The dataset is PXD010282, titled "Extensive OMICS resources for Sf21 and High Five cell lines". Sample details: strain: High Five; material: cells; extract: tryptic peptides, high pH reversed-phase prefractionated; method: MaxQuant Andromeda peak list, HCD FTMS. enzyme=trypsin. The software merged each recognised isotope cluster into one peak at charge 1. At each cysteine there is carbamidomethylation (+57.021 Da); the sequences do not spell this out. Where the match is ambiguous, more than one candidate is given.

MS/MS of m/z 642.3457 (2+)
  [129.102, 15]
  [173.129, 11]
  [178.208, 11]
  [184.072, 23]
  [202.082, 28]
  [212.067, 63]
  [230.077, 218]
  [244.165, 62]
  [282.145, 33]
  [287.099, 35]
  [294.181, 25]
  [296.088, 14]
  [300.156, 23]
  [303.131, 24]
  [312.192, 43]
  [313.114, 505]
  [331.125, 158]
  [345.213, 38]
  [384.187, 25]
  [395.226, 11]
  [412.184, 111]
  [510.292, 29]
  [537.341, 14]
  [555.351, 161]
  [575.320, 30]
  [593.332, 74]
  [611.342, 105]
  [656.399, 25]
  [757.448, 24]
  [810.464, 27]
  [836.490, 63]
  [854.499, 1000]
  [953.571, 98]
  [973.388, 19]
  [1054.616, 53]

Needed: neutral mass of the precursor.
1282.677 Da, i.e. (m/z − 1.00728) × 2.

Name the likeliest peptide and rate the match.
NDTVPTTPLTPK 0.99

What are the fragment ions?
y1-H2O (129.102), a2 (202.082), b2-H2O (212.067), b2 (230.077), y2 (244.165), internal PTT-H2O (282.145), internal TPL-H2O (294.181), internal PTT (300.156), a3 (303.131), internal TPL (312.192), b3-H2O (313.114), b3 (331.125), y3 (345.213), b4-H2O (412.184), internal PTTPL (510.292), y5-H2O (537.341), y5 (555.351), internal PTTPLT (611.342), y6 (656.399), y7 (757.448), y8-H2O (836.490), y8 (854.499), y9 (953.571), y10 (1054.616)

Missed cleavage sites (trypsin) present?
No missed sites.